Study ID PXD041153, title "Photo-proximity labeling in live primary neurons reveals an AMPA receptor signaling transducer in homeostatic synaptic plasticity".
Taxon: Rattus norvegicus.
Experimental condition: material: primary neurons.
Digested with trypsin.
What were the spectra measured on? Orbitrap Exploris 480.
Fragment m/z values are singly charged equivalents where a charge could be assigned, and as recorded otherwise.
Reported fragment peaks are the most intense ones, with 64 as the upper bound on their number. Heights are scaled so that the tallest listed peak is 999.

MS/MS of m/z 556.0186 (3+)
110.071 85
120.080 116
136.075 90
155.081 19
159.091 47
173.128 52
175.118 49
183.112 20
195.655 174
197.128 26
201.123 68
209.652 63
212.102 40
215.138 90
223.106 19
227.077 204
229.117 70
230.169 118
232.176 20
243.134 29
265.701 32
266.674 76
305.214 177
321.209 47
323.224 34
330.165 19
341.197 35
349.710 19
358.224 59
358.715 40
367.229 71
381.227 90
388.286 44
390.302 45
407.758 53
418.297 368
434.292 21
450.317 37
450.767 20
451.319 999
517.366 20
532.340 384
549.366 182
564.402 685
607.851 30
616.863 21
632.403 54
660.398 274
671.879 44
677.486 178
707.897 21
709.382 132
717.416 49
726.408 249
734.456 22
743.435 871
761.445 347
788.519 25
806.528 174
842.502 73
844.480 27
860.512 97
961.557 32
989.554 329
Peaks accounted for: 451.319 is y1 +K[+304.2071] | 564.402 is y2 +L | 677.486 is y3 +I | 806.528 is y4 +E | 418.297 is b1 +[+304.2071]-I | 532.340 is b2 +N | 660.398 is b3 +Q | 761.445 is b4 +T | 860.512 is b5 +V | 989.554 is b6 +E | 434.292 is y1-NH3 | 788.519 is y4-H2O | 743.435 is b4-H2O | 842.502 is b5-H2O | 390.302 is a1 | 632.403 is a3 | 961.557 is a6 | 173.128 is internal TV-CO | 183.112 is internal TV-H2O | 201.123 is internal TV | 215.138 is internal EI-CO | 229.117 is internal VE | 243.134 is internal EI | 330.165 is internal TVE | 305.214 is tag ion
Proposed peptides:
1. [+304.2071]-INQTVEILK[+304.2071] (0.99)
Modifications: a TMTpro tag on the N-terminus and a TMTpro tag on K9
Chemical formula: C63[13C]14H134N14[15N]4O21
Calculated monoisotopic mass: 1665.0322 Da
Precursor mass error: +1.1 ppm
Share of listed intensity explained: 68%
Residues the ladder does not order: none